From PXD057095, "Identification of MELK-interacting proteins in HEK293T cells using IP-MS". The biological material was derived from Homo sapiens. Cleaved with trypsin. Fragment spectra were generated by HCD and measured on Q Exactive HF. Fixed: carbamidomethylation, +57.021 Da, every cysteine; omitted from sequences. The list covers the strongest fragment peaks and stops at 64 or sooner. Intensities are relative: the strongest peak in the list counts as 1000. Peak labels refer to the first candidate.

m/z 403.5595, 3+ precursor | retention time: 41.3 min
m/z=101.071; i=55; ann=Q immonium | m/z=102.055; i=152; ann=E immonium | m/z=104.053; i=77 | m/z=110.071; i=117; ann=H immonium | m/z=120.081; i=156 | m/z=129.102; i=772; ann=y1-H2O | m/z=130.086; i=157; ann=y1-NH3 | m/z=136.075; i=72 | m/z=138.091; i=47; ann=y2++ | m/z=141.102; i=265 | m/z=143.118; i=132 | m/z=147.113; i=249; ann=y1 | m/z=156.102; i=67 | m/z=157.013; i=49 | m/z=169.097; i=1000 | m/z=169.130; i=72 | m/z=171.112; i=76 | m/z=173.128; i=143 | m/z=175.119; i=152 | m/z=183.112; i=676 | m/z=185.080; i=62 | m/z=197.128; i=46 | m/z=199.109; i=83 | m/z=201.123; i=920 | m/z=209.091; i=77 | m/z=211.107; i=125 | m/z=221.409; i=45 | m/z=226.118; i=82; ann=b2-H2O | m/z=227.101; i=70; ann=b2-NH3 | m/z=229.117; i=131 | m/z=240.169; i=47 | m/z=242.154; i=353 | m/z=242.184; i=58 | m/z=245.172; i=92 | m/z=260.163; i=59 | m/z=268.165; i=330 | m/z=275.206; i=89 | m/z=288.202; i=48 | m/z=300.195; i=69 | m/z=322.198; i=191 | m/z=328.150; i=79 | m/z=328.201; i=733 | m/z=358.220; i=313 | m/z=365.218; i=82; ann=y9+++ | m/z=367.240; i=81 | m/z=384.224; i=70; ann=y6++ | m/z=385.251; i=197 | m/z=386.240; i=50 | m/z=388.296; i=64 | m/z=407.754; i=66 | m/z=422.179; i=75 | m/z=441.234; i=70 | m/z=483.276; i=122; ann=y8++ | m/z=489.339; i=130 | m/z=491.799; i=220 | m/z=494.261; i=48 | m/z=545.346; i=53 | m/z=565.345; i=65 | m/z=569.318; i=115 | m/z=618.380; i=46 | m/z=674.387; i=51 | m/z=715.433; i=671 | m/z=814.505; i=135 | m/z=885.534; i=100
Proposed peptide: DKPTHEILQK (prob. 90%)
Modifications: none | Molecular formula: C53H89N15O17 | Monoisotopic mass: 1207.6561 Da | Intensity explained: 18% | Cleavages seen: 5 of 9 | Protein: Phosphorylase b kinase regulatory subunit beta (PHKB, Q93100) | Residues: 721-730 | Neutral mass: 1207.657 Da